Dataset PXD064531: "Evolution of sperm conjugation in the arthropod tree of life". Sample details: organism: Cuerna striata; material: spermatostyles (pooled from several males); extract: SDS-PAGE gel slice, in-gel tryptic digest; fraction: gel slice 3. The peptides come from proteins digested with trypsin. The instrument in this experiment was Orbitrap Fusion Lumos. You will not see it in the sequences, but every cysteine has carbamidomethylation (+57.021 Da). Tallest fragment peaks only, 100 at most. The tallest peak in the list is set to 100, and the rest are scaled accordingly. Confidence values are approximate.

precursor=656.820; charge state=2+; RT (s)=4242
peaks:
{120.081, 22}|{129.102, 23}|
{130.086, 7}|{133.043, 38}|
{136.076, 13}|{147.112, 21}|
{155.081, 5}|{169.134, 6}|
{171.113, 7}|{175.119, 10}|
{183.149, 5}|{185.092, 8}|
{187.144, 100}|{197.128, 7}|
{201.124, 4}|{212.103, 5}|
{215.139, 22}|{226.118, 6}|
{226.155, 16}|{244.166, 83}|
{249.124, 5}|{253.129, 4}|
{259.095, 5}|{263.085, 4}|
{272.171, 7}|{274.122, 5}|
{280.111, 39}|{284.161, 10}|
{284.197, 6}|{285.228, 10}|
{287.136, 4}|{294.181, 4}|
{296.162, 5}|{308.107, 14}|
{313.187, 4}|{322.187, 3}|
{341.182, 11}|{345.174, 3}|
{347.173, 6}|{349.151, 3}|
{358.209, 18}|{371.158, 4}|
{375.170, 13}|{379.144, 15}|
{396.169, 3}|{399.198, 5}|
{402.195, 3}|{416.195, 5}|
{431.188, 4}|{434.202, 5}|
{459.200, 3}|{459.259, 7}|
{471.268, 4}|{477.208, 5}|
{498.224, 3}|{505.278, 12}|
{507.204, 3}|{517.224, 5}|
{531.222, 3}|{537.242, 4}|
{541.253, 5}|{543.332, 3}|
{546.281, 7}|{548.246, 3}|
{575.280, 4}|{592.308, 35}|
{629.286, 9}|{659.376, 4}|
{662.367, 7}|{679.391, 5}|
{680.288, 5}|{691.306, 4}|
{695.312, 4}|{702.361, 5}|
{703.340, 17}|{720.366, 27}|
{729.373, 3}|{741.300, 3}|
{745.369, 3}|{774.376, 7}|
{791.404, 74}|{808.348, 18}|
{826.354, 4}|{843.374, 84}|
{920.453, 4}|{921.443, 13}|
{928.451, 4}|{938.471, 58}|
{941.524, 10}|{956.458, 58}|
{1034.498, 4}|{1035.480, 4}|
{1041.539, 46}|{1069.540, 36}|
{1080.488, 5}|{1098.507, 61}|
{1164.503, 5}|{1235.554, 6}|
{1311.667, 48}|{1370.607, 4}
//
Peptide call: TLCFAQSFNPK, probability 99%
Modified residues: only the fixed ones; Molecular formula: C59H89N15O17S; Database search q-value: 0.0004; Protein match: Cytosol aminopeptidase (g.23115, A0A1B6EK62); Measured neutral mass: 1311.625 Da; Peptide ends: one end was not made by the enzyme
Ions assigned: 120.08 -> F immonium, 129.10 -> y1-H2O, 130.09 -> y1-NH3, 133.04 -> C(cam) immonium, 147.11 -> y1, 187.14 -> a2, 197.13 -> b2-H2O, 212.10 -> int. NP, 215.14 -> b2, 226.16 -> y2-H2O, 244.17 -> y2, 274.12 -> int. LC, 280.11 -> int. CF-CO, 287.14 -> int. AQS, 308.11 -> int. CF, 341.18 -> y3-NH3, 347.17 -> a3, 349.15 -> int. SFN, 358.21 -> y3, 375.17 -> b3, 379.14 -> int. CFA, 434.20 -> int. FAQS, 477.21 -> int. QSFN, 505.28 -> y4, 507.20 -> int. CFAQ, 575.28 -> y5-NH3, 592.31 -> y5, 702.36 -> y6-H2O, 703.34 -> y6-NH3, 720.37 -> y6, 774.38 -> y7-NH3, 791.40 -> y7, 920.45 -> y8-H2O, 921.44 -> y8-NH3, 938.47 -> y8, 1080.49 -> y9-H2O, 1098.51 -> y9